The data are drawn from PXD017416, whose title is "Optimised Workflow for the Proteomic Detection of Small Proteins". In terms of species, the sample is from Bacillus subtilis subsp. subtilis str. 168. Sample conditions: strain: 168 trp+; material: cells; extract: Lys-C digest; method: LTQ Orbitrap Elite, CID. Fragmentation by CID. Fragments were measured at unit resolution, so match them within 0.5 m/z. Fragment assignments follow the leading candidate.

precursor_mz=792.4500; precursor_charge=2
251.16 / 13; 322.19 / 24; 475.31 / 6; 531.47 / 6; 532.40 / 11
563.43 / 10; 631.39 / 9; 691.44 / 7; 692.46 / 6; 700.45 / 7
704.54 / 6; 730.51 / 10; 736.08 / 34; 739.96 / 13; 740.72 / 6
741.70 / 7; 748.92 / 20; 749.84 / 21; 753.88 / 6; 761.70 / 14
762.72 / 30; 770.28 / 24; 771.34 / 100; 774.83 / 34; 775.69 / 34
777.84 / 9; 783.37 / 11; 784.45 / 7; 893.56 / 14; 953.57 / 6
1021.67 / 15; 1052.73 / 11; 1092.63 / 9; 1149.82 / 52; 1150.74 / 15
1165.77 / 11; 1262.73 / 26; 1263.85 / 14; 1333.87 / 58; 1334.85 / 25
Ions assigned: y6 = 532.40, y7 +V = 631.39, y8 +V = 730.51, y9 +Y = 893.56, y10 +Q = 1021.67, y11 +A = 1092.63, y12 +G = 1149.82, y13 +L = 1262.73, y14 +A = 1333.87, y15(2+) +H = 736.08, b2 +IH = 251.16, b3 +A = 322.19, b6 +LGA = 563.43, b7 +Q = 691.44, b9 +YV = 953.57, b10 +V = 1052.73, b11 +I = 1165.77, b5-NH3 = 475.31, precursor-H2O(2+) = 783.37, y12 iso1 = 1150.74, y13 iso1 = 1263.85, y14 iso1 = 1334.85
First choice: IHALGAQYVVITGGGK (99%)
Mods: none
Calculated monoisotopic mass: 1582.8831 Da
Precursor error: +1.5 ppm
Share of listed intensity explained: 53%
Bond coverage: 11 of 15
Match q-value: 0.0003
Protein match: Pyridoxine kinase (pdxK, P39610)
Position in protein: 167-182